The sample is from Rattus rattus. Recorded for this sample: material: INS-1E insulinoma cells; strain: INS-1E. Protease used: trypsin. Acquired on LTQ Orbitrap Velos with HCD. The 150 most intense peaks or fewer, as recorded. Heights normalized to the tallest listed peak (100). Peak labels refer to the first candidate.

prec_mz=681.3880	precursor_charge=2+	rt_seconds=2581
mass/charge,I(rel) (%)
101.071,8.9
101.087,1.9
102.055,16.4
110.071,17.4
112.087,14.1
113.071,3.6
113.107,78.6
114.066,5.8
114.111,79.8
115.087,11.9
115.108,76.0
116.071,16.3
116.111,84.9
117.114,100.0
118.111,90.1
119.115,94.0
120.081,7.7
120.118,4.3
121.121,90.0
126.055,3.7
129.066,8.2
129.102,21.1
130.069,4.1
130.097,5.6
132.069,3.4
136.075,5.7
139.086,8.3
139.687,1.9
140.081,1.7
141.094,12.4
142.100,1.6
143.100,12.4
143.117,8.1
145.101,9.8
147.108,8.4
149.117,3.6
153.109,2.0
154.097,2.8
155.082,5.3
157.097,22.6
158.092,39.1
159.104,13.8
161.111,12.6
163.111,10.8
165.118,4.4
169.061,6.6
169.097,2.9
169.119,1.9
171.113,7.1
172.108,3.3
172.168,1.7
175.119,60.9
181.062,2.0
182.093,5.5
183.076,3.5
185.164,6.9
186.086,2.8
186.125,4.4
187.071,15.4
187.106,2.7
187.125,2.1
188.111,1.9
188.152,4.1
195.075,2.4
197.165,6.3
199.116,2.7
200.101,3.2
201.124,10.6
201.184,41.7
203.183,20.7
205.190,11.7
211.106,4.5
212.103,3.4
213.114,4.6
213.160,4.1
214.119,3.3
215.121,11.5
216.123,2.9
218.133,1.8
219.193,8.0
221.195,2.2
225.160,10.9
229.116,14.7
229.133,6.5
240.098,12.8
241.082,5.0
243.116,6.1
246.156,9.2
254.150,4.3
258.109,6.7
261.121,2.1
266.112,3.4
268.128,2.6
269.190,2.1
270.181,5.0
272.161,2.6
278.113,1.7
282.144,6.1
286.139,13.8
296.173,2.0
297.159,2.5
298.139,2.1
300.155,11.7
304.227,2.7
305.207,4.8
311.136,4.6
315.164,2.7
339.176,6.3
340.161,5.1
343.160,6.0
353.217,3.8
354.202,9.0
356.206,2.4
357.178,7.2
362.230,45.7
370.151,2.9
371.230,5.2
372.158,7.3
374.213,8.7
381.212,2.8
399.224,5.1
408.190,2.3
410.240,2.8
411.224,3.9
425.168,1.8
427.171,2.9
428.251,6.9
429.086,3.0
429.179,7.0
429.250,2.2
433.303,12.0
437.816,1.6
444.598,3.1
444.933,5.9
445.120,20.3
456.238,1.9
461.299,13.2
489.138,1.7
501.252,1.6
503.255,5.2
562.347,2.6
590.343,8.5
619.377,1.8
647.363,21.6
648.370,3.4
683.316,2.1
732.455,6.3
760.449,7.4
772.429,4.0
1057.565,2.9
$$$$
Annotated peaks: y1 +R at 175.119 | y2 +A at 246.156 | y3 +Q at 374.213 | y4 +E at 503.255 | y7 +GLV at 772.429 | b1 +[+304.2054]-G at 362.230 | b2 +V at 461.299 | b3 +E at 590.343 | b4 +G at 647.363 | b5 +L at 760.449 | y1-NH3 at 158.092 | y3-H2O at 356.206 | a2 at 433.303 | a3 at 562.347 | a4 at 619.377 | a5 at 732.455 | internal VEG-H2O at 268.128 | internal GLV at 270.181 | internal EGL-H2O at 282.144 | internal VEG at 286.139 | internal EGL at 300.155 | internal VEQ at 357.178 | internal VEGL at 399.224 | immonium Q at 101.071 | immonium E at 102.055 | immonium R-NH3 at 112.087 | whole tag at 305.207 | reporter at 113.107 | reporter at 114.111 | reporter at 115.108 | reporter at 116.111 | reporter at 117.114 | reporter at 118.111 | reporter at 119.115 | reporter at 120.118 | reporter at 121.121 | b4 isotope at 648.370
Suggested sequence: [+304.2054]-GVEGLVEQAR
Est. probability: 99%
Competing matches: none
Modifications: an iTRAQ 8-plex tag on the N-terminus | Elemental formula: C51[13C]7H100N17[15N]O19 | Calculated monoisotopic mass: 1360.7617 Da | Precursor mass error: -0.2 ppm | Intensity explained: 60% | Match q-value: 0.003 | Measured neutral mass: 1360.761 Da | Order not fixed by the main ion series: none